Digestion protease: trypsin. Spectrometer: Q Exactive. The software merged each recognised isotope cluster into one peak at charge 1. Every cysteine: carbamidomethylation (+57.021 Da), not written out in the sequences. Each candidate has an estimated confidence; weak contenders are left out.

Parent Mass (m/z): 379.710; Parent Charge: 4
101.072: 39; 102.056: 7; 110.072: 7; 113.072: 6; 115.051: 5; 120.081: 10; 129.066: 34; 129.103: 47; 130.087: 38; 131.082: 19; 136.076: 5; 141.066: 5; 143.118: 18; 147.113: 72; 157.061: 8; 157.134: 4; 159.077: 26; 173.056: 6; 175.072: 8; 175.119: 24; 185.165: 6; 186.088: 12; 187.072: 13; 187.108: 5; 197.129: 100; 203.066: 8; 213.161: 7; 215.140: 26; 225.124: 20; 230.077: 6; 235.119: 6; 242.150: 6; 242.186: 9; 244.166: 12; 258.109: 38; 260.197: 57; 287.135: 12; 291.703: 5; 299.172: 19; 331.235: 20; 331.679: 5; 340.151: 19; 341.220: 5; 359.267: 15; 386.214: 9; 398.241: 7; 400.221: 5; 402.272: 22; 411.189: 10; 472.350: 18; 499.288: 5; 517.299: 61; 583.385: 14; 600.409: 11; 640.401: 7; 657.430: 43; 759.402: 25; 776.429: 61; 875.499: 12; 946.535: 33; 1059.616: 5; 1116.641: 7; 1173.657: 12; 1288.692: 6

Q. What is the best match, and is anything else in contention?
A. GAVDGGLAVPHRPNR
Estimated confidence: 99%

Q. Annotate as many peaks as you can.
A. y6+ = 776.429; a2+ = 101.072; b2+ = 129.066; y8+ = 946.535; y6-NH3+ = 759.402; y1+ = 175.119; internal GGLA = 299.172; y11+ = 1173.657; y7+ = 875.499; y3+ = 386.214; imm(H) = 110.072; y10+ = 1116.641; internal DGG = 230.077; y12+ = 1288.692; internal GLA = 242.150; internal GLAV = 341.220; y5-NH3++ = 331.679; y9+ = 1059.616